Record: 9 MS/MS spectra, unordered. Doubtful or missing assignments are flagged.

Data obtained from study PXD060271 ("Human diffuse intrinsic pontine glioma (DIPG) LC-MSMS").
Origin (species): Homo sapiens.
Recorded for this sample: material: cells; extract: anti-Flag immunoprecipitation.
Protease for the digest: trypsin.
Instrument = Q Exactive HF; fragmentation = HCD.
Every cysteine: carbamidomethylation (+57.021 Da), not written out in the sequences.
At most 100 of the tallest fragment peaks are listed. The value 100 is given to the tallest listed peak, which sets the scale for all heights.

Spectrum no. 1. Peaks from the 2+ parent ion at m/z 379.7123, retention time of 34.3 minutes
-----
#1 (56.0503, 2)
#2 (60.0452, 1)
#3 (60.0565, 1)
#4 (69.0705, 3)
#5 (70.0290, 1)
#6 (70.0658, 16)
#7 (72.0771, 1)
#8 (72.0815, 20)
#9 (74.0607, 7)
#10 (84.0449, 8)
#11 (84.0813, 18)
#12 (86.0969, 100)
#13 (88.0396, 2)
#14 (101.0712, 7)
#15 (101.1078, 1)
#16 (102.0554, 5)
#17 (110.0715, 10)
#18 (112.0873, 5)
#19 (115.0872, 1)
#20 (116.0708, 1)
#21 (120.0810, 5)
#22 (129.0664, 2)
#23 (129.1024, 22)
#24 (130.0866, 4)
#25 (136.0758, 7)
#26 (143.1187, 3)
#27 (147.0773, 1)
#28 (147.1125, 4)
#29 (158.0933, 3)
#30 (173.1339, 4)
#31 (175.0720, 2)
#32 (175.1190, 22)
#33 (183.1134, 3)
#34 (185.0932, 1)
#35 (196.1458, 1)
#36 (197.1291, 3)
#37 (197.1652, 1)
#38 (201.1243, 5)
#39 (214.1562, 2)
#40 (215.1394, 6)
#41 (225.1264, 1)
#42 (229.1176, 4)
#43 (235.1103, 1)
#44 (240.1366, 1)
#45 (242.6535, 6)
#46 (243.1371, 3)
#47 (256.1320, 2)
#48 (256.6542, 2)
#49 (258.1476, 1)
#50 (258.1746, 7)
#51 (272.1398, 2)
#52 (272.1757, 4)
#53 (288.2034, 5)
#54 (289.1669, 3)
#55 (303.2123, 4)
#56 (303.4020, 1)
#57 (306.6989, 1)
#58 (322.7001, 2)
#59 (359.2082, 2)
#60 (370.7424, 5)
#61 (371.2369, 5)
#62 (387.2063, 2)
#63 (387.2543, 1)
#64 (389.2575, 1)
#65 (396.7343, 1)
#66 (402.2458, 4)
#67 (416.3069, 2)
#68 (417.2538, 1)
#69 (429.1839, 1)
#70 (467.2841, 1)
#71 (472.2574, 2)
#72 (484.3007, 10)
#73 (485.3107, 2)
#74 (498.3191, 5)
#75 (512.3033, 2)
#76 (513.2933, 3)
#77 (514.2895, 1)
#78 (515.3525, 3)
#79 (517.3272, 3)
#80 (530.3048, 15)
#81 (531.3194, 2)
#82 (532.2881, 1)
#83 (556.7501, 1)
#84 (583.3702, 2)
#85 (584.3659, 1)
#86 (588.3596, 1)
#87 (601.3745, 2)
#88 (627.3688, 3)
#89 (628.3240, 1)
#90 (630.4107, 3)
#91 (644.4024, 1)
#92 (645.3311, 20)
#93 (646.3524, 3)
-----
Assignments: 175.12 y1 | 402.25 y3 | 530.30 y5 | 645.33 y6 | 229.12 b2 | 158.09 y1-NH3 | 201.12 a2 | 258.15 a3 | 86.10 L/I immonium | 88.04 D immonium | 112.09 R-NH3 immonium
Best match: LDGALNR
Estimated confidence: 55%

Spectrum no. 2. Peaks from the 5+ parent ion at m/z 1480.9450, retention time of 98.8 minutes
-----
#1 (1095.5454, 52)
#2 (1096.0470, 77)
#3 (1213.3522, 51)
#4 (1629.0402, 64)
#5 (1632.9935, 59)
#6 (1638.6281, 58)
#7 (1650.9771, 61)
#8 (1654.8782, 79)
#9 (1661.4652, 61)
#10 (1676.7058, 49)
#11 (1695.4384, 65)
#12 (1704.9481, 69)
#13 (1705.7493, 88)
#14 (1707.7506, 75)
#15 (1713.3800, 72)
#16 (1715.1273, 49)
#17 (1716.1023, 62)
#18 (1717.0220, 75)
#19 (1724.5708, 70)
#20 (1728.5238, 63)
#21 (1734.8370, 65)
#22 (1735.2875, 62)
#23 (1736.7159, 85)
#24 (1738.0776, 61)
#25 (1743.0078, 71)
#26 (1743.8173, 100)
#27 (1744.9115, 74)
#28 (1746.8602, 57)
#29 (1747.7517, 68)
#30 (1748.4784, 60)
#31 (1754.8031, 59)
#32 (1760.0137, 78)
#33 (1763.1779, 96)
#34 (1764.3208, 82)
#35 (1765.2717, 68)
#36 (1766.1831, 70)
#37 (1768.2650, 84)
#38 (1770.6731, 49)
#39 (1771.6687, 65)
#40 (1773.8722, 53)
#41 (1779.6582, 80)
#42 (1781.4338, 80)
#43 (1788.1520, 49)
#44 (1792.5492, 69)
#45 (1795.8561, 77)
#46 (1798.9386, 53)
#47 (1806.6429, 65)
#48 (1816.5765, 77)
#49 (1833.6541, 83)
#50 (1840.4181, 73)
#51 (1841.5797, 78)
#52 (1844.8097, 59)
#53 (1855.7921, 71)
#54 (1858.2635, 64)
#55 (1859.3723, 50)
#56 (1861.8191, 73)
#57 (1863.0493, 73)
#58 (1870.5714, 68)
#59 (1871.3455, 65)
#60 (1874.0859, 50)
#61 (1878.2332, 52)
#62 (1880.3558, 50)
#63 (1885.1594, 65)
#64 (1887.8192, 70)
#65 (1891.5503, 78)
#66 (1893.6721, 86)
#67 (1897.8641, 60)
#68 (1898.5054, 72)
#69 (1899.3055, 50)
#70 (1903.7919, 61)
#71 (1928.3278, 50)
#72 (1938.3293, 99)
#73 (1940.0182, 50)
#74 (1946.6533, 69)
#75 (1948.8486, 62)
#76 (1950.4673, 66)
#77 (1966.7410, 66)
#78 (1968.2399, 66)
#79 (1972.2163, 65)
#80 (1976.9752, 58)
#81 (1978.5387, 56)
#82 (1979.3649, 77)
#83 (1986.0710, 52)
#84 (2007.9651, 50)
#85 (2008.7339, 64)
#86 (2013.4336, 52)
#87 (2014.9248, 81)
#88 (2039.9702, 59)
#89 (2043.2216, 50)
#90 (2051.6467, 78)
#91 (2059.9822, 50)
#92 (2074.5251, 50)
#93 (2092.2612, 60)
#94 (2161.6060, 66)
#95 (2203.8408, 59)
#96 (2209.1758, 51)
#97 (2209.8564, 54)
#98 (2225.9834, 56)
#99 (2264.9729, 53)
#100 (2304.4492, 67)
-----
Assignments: no assignments
Best match: none found

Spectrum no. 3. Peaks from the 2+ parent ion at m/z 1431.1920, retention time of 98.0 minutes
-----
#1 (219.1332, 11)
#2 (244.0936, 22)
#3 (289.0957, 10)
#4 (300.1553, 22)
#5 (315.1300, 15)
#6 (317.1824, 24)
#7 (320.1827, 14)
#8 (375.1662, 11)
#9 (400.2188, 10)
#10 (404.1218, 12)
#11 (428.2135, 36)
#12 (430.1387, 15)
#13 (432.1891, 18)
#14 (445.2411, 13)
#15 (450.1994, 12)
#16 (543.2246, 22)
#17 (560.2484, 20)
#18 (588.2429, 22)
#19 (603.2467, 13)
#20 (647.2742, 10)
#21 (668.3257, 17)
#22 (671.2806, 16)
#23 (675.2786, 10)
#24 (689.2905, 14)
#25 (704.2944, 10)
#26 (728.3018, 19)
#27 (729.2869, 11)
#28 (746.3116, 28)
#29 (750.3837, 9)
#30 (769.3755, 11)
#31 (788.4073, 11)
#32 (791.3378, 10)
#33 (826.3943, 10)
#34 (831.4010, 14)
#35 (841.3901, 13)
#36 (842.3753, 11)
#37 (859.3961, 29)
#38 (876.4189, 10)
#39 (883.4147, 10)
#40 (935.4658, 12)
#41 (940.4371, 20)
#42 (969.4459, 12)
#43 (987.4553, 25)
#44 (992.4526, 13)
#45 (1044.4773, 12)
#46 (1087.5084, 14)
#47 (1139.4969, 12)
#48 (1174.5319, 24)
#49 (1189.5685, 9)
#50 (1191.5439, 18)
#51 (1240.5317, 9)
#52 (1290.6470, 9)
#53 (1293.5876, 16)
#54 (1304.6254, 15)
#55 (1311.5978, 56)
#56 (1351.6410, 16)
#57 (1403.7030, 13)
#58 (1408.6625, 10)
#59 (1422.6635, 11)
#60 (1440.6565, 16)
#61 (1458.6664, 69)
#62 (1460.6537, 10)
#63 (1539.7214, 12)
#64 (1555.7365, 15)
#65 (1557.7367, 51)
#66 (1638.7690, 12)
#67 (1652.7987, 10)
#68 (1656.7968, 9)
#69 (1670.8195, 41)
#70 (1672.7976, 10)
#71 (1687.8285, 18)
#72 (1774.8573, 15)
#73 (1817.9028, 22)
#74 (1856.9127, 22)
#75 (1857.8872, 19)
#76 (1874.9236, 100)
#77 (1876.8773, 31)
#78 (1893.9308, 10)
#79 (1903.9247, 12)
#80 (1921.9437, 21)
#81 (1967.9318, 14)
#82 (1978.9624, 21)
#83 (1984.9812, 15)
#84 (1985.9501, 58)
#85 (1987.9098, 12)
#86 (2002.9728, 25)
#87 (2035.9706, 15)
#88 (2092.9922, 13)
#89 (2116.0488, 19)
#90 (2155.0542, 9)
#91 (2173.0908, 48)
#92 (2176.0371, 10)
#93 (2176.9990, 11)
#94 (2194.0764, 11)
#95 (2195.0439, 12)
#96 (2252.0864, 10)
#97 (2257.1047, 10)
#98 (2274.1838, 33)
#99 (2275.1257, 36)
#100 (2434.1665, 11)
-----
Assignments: no assignments
Best match: unidentified

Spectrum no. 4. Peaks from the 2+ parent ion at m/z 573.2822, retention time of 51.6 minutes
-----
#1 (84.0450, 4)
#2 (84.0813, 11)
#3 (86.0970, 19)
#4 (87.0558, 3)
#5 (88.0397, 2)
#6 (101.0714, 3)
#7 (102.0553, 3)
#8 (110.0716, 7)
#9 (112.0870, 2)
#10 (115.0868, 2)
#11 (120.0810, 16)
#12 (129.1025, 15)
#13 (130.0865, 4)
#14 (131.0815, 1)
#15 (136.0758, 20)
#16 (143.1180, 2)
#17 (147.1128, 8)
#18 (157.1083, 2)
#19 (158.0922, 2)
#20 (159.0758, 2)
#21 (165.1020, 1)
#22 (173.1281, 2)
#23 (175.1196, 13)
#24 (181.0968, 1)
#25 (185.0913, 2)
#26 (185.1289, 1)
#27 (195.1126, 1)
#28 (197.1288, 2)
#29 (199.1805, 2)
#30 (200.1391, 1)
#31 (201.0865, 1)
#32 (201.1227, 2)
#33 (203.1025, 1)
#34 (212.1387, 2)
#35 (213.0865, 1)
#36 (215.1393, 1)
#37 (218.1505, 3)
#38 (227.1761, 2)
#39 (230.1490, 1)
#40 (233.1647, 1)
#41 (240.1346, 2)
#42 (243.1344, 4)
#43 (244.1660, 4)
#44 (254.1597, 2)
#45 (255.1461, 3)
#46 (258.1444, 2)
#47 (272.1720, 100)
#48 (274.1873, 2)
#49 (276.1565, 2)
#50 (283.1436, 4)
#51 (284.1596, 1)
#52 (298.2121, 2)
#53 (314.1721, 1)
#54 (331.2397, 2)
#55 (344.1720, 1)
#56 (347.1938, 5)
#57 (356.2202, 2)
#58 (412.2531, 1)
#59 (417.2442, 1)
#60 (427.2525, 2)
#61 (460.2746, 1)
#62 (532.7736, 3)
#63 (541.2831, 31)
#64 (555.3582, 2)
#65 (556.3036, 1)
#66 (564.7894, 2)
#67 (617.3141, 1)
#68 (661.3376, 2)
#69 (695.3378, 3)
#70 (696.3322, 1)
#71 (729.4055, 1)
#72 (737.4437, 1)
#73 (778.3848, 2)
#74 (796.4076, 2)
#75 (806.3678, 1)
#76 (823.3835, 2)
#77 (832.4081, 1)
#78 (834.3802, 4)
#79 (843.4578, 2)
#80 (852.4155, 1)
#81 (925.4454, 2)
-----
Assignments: no assignments
Best match: unassigned

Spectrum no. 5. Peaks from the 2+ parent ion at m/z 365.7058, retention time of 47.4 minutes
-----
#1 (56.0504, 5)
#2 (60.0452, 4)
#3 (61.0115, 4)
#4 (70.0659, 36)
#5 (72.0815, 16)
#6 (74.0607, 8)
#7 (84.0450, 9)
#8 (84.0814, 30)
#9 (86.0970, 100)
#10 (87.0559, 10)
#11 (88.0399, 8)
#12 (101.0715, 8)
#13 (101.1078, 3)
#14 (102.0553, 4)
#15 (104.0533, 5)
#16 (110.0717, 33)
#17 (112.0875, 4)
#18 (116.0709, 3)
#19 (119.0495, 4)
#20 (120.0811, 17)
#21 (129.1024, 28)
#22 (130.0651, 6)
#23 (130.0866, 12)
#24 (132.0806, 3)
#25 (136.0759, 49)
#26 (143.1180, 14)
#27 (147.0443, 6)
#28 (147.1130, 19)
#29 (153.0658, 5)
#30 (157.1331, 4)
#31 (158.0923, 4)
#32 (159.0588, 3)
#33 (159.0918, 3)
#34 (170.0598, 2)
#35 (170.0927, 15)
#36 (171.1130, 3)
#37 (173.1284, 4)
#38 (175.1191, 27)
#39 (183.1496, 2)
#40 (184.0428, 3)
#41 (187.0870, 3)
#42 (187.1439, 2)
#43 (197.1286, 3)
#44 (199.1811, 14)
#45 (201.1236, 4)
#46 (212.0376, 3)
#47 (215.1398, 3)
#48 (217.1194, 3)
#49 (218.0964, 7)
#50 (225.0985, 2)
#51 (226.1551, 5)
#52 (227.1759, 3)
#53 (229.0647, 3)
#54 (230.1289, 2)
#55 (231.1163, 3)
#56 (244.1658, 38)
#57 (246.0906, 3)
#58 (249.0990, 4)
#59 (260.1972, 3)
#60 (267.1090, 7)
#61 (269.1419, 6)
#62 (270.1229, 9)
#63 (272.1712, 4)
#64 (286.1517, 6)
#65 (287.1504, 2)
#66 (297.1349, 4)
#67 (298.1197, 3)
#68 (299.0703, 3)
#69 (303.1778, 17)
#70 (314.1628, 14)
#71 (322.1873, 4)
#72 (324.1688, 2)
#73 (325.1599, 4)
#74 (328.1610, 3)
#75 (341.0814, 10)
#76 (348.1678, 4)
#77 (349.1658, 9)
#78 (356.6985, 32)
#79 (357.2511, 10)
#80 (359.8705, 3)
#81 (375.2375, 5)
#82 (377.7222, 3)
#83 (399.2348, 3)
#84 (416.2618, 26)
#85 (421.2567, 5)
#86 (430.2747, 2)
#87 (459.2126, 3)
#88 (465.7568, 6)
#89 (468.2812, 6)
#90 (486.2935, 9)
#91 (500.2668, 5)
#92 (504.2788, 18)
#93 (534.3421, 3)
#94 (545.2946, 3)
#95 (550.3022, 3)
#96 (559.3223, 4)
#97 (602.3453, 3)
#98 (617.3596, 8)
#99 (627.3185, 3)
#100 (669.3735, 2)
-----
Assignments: no assignments
Best match: no confident match

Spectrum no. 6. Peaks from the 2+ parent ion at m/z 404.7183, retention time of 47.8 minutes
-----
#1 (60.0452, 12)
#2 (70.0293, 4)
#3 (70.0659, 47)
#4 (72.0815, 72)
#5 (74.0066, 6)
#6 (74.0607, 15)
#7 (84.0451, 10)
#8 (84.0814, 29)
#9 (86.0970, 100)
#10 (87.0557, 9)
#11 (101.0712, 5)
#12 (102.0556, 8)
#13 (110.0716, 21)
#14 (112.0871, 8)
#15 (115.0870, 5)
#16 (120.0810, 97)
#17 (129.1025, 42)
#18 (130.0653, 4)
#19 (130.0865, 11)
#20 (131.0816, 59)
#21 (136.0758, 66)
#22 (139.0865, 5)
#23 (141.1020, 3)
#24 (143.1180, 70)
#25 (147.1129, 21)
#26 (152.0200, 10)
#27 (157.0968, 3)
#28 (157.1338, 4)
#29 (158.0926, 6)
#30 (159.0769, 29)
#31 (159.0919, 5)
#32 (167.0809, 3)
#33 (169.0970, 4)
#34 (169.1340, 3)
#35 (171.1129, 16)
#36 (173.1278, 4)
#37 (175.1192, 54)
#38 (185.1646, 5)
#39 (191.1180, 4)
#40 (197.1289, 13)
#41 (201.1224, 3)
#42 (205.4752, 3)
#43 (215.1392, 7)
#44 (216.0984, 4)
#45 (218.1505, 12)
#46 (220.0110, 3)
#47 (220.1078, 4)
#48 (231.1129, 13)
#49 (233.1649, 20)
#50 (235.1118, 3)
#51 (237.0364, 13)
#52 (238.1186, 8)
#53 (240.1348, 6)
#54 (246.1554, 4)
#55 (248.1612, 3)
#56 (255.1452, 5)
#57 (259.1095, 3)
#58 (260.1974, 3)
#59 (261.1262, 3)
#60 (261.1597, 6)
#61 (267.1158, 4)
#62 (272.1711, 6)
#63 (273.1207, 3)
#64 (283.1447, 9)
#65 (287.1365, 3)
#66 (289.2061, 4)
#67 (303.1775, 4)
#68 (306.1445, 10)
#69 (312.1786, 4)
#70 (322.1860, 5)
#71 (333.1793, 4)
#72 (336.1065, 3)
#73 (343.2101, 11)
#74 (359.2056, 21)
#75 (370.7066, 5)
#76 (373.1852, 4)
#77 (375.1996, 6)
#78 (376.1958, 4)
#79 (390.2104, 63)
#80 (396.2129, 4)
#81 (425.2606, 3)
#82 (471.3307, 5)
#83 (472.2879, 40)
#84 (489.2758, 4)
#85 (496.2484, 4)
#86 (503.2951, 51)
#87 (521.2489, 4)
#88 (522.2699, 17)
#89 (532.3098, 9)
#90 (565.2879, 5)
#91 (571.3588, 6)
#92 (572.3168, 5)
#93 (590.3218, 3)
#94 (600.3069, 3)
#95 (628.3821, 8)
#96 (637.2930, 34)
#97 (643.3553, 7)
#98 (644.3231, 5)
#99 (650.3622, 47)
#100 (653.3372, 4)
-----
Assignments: 175.12 y1 | 303.18 y2 | 390.21 y3 | 503.30 y4 | 650.36 y5 | 159.08 b2 | 306.14 b3 | 158.09 y1-NH3 | 373.19 y3-NH3 | 60.05 a1 | 131.08 a2 | 84.05 Q-NH3 immonium | 86.10 L/I immonium | 101.07 Q immonium | 112.09 R-NH3 immonium | 120.08 F immonium
Best match: SAFLSQR
Estimated confidence: 70%

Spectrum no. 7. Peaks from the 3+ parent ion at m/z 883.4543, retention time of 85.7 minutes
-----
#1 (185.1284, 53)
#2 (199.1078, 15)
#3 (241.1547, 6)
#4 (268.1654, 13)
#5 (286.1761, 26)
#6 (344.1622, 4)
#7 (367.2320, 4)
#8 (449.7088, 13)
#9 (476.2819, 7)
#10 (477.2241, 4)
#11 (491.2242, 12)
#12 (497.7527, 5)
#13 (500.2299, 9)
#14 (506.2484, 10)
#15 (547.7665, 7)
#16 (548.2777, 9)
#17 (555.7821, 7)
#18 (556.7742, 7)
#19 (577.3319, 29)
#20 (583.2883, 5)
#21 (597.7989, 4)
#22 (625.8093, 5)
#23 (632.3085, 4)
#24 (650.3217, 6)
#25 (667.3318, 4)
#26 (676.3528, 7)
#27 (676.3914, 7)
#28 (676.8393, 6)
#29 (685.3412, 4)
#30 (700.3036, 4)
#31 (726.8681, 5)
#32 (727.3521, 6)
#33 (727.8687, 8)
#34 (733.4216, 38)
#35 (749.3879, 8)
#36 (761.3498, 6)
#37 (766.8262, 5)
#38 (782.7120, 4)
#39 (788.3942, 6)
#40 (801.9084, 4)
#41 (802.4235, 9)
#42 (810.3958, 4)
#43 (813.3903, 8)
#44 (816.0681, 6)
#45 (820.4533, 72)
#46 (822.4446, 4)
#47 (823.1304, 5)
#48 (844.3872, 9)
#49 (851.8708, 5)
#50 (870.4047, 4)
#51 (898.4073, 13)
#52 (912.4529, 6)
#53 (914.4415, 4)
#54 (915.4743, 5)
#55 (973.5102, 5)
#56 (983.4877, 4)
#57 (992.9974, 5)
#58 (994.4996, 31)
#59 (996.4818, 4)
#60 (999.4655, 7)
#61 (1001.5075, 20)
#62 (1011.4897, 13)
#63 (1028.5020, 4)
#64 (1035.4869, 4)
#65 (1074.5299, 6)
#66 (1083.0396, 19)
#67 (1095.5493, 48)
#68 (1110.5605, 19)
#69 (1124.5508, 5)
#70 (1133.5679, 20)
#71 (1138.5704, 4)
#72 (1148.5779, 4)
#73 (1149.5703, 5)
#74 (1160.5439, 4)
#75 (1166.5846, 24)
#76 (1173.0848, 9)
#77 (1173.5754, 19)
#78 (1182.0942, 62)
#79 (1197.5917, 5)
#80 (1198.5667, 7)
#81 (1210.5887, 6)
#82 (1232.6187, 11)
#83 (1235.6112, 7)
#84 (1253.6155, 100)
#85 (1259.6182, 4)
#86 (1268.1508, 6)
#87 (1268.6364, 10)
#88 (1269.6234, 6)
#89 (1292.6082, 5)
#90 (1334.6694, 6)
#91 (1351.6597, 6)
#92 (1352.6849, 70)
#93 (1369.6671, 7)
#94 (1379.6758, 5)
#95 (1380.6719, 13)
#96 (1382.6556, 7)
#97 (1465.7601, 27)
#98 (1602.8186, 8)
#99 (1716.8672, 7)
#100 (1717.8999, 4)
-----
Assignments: 632.31 y5 | 898.41 y7 | 449.71 y7 2+ | 1011.49 y8 | 506.25 y8 2+ | 1253.62 y10 | 1352.68 y11 | 676.84 y11 2+ | 1465.76 y12 | 700.30 b6 | 813.39 b7 | 1235.61 y10-H2O | 1334.67 y11-H2O | 749.39 b7-CH4SO
Best match: M[+15.9949]LSTHNLPCLLVELLEHSPWSR
Estimated confidence: 80%

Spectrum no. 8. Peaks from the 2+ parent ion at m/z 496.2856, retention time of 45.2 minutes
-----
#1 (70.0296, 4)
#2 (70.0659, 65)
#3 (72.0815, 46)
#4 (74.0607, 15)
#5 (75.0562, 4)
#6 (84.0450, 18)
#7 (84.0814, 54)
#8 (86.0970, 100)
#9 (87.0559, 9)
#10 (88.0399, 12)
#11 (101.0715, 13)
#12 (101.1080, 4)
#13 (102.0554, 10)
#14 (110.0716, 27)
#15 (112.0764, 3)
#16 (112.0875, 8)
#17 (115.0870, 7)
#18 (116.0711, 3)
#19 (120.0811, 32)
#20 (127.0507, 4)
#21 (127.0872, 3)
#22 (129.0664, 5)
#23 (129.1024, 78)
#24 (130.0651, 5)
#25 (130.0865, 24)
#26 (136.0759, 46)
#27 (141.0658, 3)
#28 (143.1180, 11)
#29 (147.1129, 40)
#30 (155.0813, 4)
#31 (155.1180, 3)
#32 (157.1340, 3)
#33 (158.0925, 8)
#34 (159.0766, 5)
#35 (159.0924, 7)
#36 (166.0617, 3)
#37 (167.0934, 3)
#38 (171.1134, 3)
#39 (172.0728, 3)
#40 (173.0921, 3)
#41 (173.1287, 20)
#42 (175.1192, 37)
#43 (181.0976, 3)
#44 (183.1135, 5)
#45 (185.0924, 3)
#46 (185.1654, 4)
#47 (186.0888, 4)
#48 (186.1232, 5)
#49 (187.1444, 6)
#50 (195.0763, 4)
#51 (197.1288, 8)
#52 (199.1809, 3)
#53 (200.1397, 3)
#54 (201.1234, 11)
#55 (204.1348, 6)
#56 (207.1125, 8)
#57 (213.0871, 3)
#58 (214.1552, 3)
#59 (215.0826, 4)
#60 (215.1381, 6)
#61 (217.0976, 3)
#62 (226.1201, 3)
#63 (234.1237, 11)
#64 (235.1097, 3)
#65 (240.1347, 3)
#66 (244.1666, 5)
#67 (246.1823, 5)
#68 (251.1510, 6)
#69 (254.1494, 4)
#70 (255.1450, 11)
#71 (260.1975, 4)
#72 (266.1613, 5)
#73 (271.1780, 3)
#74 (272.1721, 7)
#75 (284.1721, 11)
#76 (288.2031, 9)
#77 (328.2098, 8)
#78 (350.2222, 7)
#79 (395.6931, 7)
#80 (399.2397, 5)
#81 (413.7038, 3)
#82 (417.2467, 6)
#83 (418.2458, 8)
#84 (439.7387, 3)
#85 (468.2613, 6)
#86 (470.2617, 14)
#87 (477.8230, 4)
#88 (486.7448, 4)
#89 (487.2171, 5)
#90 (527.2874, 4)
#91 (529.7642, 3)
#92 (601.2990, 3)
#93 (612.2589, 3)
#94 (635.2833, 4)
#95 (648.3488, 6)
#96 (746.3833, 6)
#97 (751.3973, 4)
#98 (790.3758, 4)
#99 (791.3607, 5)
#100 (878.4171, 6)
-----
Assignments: no assignments
Best match: none found

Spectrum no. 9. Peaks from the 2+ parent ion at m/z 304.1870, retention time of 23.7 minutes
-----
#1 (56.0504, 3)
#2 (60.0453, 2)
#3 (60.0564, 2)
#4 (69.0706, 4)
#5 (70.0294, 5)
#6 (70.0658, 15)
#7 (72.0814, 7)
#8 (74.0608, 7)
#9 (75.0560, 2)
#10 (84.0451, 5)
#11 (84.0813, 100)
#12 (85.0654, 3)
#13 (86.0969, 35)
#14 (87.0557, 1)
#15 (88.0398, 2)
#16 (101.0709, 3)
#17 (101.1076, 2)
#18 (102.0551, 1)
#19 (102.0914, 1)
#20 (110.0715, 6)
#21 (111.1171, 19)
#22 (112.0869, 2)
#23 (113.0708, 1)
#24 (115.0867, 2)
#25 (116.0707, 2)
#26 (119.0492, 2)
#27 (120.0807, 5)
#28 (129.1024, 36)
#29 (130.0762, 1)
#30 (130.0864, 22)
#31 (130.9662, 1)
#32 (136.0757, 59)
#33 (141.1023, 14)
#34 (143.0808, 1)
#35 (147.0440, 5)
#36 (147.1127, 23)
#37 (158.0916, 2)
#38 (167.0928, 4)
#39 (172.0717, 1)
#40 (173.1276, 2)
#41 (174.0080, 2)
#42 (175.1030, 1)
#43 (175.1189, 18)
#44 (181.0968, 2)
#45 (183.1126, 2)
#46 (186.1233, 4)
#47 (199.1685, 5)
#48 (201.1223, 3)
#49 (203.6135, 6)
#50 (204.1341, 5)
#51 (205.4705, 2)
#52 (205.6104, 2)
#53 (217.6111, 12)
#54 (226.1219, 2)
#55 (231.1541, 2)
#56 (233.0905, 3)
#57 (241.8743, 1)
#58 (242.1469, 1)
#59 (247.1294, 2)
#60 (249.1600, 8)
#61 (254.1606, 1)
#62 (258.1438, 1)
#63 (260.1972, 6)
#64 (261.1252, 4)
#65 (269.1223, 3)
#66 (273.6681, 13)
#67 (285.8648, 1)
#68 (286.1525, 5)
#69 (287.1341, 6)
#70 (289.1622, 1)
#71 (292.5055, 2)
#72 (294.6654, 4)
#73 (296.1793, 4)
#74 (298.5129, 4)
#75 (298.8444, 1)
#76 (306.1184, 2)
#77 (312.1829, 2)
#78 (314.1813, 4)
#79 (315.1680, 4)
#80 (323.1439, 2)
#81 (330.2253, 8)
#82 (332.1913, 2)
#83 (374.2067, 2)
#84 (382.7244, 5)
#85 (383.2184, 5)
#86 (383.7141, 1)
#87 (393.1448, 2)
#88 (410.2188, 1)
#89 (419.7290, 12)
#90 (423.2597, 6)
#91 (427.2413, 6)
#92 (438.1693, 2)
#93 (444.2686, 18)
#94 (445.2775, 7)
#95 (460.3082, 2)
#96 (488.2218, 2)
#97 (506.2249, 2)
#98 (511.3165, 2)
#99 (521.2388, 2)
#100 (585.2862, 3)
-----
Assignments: no assignments
Best match: no peptide assigned